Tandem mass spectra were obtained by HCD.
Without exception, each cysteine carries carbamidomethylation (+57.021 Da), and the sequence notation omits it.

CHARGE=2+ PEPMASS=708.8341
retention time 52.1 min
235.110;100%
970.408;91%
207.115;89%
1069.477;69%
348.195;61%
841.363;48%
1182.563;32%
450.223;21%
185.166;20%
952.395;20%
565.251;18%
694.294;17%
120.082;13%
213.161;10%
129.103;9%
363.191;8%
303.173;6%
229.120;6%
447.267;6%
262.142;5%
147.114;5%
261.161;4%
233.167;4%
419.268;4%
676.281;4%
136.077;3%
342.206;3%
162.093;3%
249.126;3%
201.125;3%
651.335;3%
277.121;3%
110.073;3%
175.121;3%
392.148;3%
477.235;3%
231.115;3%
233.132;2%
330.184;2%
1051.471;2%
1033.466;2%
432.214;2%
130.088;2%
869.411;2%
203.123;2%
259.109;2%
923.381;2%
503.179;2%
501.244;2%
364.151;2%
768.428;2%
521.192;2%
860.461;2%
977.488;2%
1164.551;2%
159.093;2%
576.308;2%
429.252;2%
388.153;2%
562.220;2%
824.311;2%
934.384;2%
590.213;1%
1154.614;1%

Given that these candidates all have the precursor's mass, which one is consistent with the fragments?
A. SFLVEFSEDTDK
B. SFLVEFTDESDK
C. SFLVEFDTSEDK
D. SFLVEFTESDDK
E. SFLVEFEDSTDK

(E)
Matching b and y ions: 12 for A, 11 for B, 11 for C, 11 for D and 14 for E.

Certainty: confident, 99%
Identified fragments: y1 = 147.114, y2 = 262.142, y3 = 363.191, y4 = 450.223, y5 = 565.251, y6 = 694.294, y7 = 841.363, y8 = 970.408, y9 = 1069.477, y10 = 1182.563, b2 = 235.110, b3 = 348.195, b4 = 447.267, b5 = 576.308, y1-H2O = 129.103, y1-NH3 = 130.088, y4-H2O = 432.214, y6-H2O = 676.281, y8-H2O = 952.395, y9-H2O = 1051.471, y10-H2O = 1164.551, b3-H2O = 330.184, b4-H2O = 429.252, a2 = 207.115, a4 = 419.268, int LV-CO = 185.166, int VE-CO = 201.125, int LV = 213.161, int VE = 229.120, int FL-CO = 233.167, int EF-CO = 249.126, int EF-H2O = 259.109, int FL = 261.161, int EF = 277.121, int LVE = 342.206, int FED = 392.148, int EFED = 521.192, imm(F) = 120.082